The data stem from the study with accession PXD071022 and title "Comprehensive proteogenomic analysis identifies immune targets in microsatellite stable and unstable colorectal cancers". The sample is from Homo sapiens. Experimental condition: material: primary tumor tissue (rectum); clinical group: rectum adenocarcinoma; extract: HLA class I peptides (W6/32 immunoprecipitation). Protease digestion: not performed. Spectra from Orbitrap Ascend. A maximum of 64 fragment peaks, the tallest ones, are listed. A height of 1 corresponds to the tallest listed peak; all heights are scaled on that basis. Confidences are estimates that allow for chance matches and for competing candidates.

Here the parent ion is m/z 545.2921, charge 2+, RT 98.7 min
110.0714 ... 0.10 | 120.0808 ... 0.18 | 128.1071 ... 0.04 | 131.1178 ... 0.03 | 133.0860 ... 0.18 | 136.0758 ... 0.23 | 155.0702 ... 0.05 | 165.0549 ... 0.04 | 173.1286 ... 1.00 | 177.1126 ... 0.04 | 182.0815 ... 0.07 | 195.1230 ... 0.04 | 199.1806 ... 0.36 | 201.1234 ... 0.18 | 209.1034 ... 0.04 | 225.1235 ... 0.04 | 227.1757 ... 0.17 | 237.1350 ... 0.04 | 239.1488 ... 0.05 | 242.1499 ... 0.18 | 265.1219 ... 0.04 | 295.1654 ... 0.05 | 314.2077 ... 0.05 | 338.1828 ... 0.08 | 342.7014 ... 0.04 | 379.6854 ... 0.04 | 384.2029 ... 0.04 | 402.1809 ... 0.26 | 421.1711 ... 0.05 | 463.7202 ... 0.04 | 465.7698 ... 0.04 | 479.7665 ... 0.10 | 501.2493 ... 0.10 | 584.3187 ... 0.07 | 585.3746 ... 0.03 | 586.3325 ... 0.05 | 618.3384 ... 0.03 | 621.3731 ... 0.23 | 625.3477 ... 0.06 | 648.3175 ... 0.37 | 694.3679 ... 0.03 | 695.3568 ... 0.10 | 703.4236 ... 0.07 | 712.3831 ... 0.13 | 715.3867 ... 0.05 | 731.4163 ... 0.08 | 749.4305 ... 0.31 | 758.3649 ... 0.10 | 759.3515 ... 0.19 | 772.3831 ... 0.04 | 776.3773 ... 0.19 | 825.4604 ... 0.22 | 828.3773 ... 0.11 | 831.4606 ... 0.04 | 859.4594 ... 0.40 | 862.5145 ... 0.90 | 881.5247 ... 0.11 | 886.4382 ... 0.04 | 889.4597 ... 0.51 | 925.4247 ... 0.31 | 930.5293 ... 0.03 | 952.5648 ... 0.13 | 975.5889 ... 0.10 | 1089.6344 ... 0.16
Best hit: SILQFVHM(ox)V
Est. probability: 99%
Monoisotopic mass: 1088.5689 Da
Mass error: +0.7 ppm
Matched intensity: 40%
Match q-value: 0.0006
From protein: Receptor-type tyrosine-protein phosphatase O (PTPRO, Q16827)
Position in protein: 1113-1121
Observed mass: 1088.570 Da
Annotated peaks: 110.0714 H immonium; 120.0808 F immonium; 173.1286 a2; 201.1234 b2; 265.1219 y2; 314.2077 b3; 338.1828 y3-CH4SO; 384.2029 int. FVH; 402.1809 y3; 501.2493 y4; 584.3187 y5-CH4SO; 648.3175 y5; 712.3831 y6-CH4SO; 759.3515 y6-NH3; 776.3773 y6; 825.4604 b7; 889.4597 y7